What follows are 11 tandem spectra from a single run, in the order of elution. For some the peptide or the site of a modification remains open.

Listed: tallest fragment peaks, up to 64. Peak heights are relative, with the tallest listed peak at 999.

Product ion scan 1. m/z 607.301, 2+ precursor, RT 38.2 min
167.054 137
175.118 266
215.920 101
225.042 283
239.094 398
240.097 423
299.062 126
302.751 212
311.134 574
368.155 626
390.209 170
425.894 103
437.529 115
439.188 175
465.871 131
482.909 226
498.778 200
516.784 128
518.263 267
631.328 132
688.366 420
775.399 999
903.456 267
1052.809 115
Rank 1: [Gln->pyro-Glu]-QQAGASGLQSQR
Probability correct: 99%
Runners-up: none
Marked peaks: 775.40: y7 | 368.16: b4 | 311.13: b3 | 240.10: b2 | 688.37: y6 | 903.46: y9 | 518.26: y4 | 175.12: y1 | 439.19: b5 | 390.21: y3

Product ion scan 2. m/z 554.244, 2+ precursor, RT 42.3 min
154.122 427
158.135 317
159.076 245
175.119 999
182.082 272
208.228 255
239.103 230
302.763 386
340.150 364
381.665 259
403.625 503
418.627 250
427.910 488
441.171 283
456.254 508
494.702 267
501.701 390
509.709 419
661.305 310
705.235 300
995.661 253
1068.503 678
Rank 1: no confident match

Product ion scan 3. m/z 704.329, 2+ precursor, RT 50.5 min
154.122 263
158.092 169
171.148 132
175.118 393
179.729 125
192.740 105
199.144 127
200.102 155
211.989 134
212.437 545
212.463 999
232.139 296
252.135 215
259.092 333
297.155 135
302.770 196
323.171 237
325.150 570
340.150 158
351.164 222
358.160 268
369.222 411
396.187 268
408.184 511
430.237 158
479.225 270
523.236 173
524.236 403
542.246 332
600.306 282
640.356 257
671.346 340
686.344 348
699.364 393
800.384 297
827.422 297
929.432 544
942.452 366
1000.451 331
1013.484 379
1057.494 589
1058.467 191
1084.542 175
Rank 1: [Gln->pyro-Glu]-QPAAGAEEAGSSPPR
Probability correct: 99%
Runners-up: none
Marked peaks: 1057.49: y11 | 929.43: y9 | 408.18: b5 | 369.22: y3 | 175.12: y1 | 671.35: y7 | 1000.45: y10 | 800.38: y8 | 600.31: y6 | 479.23: b6 | 323.17: a4 | 351.16: b4 | 252.14: a3 | 158.09: y1-NH3 | 200.10: internal AAG | 297.16: internal PAAG

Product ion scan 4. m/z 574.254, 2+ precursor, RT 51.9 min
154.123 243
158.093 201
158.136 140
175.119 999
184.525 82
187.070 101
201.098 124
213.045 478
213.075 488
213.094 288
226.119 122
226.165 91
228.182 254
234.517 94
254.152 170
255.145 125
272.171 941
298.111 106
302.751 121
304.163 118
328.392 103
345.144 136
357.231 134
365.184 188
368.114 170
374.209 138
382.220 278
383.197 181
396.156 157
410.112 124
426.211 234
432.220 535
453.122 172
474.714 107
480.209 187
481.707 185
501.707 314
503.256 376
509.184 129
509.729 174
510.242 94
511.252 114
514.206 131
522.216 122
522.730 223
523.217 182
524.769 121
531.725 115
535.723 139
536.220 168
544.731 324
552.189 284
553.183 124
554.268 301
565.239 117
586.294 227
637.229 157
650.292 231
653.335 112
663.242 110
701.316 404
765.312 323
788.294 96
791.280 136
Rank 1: [Gln->pyro-Glu]-QGLTDM[Oxidation]AGAER
Probability correct: 99%
Runners-up: none
Marked peaks: 175.12: y1 | 432.22: y4 | 701.32: y7-CH4SO | 503.26: y5 | 765.31: y7 | 650.29: y6 | 586.29: y6-CH4SO | 158.09: y1-NH3 | 365.18: b4-H2O | 480.21: b5-H2O | 509.73: y10-H2O++ | 254.15: a3 | 304.16: y2

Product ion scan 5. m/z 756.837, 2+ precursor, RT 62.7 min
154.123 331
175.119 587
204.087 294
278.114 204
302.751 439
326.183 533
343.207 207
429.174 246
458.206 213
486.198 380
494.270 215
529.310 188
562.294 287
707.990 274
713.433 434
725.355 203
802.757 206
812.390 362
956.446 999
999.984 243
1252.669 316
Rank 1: [Gln->pyro-Glu]-QPYGGAGSSYGGTTAR
Probability correct: 90%
Runners-up: none
Marked peaks: 956.45: y10 | 175.12: y1 | 486.20: b5 | 812.39: y8 | 562.29: y6 | 429.17: b4 | 458.21: a5 | 278.11: internal YGG | 725.36: y7

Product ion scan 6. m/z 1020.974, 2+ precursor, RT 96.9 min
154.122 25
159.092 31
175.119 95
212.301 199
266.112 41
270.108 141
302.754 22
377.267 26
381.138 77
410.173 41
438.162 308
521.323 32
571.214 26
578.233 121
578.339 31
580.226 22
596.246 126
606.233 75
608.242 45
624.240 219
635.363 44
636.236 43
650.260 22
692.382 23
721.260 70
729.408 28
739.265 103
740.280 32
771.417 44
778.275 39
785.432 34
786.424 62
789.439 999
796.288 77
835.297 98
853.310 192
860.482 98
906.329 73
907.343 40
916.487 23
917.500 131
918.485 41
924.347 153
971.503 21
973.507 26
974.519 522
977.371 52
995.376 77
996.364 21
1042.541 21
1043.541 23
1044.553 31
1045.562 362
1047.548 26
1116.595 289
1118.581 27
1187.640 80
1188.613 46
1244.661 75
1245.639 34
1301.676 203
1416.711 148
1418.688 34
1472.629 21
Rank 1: no confident match

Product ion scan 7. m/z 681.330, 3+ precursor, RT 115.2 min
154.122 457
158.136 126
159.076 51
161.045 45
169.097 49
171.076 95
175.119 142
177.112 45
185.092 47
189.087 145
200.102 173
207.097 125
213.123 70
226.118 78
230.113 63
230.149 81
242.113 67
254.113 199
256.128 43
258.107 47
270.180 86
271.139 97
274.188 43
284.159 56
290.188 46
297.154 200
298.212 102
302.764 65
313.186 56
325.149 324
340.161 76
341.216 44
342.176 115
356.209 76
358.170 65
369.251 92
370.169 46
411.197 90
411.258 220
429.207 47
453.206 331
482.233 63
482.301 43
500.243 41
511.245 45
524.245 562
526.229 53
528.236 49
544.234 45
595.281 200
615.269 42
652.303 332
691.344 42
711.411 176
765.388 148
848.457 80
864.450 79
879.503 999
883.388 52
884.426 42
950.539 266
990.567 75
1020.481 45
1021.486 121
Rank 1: [Gln->pyro-Glu]-QAAAQAAGLVAGGSEAAAGTGAAST
Probability correct: 90%
Runners-up: none
Marked peaks: 524.25: b6 | 652.30: b8 | 453.21: b5 | 325.15: b4 | 595.28: b7 | 297.15: a4 | 254.11: b3 | 200.10: internal AAG | 765.39: b9 | 189.09: y2-H2O | 207.10: y2 | 1021.49: p++ | 342.18: internal AAAQ | 271.14: internal AAQ | 270.18: internal GLV | 864.45: b10 | 226.12: a3 | 230.11: internal AGT | 313.19: internal AAGL | 341.22: internal AGLV

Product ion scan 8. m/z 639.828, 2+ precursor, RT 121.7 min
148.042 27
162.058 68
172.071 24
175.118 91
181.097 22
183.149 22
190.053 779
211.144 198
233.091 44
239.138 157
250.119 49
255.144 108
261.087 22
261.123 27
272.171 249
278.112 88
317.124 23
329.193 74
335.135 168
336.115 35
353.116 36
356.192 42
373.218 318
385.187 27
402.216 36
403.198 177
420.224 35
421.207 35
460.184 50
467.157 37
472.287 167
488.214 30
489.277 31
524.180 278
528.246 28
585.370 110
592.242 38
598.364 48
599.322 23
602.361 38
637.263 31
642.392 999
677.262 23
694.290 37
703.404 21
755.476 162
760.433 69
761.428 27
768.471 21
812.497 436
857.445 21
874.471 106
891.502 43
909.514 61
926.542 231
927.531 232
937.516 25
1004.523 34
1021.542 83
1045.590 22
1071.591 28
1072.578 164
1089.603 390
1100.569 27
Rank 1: [Acetyl]-M[Oxidation]YNGIGLVTPR
Probability correct: 99%
Runners-up: none
Marked peaks: 642.39: y6 | 190.05: b1 | 812.50: y8 | 1089.60: y10 | 373.22: y3 | 524.18: b4 | 272.17: y2 | 926.54: y9 | 335.14: internal YNG | 472.29: y4 | 1072.58: y10-NH3 | 755.48: y7 | 585.37: y5 | 255.14: y2-NH3 | 175.12: y1 | 278.11: internal YN | 162.06: a1 | 909.51: y9-NH3 | 460.18: b4-CH4SO | 250.12: internal YN-CO | 356.19: y3-NH3 | 467.16: b3 | 694.29: b6 | 353.12: b2 | 637.26: b5 | 1071.59: y10-H2O | 172.07: internal NG | 677.26: b6-NH3

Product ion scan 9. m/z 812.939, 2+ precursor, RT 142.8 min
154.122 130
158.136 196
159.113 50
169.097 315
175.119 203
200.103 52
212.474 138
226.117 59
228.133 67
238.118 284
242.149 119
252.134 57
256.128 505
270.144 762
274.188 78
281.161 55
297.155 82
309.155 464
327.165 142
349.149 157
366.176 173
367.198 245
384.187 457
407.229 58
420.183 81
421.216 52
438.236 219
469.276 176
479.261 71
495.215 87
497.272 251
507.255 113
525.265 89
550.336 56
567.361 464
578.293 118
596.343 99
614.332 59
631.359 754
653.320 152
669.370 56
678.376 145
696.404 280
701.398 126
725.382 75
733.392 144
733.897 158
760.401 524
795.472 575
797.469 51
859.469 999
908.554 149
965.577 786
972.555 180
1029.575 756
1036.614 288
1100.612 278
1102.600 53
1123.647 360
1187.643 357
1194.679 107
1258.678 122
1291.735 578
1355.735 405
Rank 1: [Gln->pyro-Glu]-QAIAASALNRVEDKR
Probability correct: 55%
Runners-up: none
Marked peaks: 1029.58: y8 | 1187.64: y10 | 1100.61: y9 | 497.27: a6 | 367.20: b4 | 438.24: b5 | 175.12: y1 | 653.32: b13-NH3++ | 1258.68: y11 | 578.29: b7-H2O | 507.26: b6-H2O | 525.27: b6

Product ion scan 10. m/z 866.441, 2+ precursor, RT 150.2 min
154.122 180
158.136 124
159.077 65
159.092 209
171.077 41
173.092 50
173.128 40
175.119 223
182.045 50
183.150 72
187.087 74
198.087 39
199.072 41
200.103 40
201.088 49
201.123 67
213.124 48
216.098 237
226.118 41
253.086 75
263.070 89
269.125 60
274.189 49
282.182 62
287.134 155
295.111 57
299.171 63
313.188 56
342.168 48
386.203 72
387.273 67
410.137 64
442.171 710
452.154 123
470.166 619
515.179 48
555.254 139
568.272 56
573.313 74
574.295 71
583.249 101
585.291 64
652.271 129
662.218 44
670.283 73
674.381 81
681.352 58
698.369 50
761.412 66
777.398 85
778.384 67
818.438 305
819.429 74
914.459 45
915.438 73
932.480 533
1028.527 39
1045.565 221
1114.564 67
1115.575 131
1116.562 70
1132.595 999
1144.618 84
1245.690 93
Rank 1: QGDWISLNGSTGEIVR
Probability correct: 99%
Runners-up: none
Marked peaks: 1132.60: y11 | 470.17: b4-NH3 | 932.48: y9 | 818.44: y8 | 175.12: y1 | 1045.57: y10 | 159.09: Imm-W | 1115.58: y11-NH3 | 583.25: b5-NH3 | 1245.69: y12 | 674.38: y6 | 670.28: b6-NH3 | 387.27: y3 | 201.12: internal IS | 761.41: y7 | 159.08: internal TG | 274.19: y2 | 914.46: y9-H2O | 173.13: internal IS-CO | 1028.53: y10-NH3

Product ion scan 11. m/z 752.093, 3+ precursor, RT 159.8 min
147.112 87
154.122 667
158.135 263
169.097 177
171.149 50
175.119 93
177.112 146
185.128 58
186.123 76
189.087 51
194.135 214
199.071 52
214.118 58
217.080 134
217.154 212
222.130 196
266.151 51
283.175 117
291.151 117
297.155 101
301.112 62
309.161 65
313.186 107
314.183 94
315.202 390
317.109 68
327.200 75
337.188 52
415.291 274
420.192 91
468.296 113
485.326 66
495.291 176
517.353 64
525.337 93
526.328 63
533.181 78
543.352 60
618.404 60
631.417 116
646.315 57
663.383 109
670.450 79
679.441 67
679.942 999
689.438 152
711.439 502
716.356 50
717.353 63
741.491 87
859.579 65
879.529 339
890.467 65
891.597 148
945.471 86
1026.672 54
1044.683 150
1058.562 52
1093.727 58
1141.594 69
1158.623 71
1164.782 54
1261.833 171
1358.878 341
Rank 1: no reliable match

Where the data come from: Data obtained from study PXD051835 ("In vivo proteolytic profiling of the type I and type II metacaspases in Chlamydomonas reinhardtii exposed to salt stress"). Origin (species): Chlamydomonas reinhardtii. Cell lysis, protein N-termini and lysines butyrylated with light (wild type) or heavy 13C4 (mutant) NHS-butyrate, 1:1 mixing, ArgC-like trypsin digestion, SCX N-terminal peptide enrichment, methionine oxidation; nanoLC C18, Q Exactive HF DDA top-8. Conditions of this sample: material: cells; extract: N-terminal peptides enriched by strong cation exchange; mix: wild type (light label) and metacaspase mutant (heavy label). enzyme=trypsin. These are HCD spectra acquired on Q Exactive HF.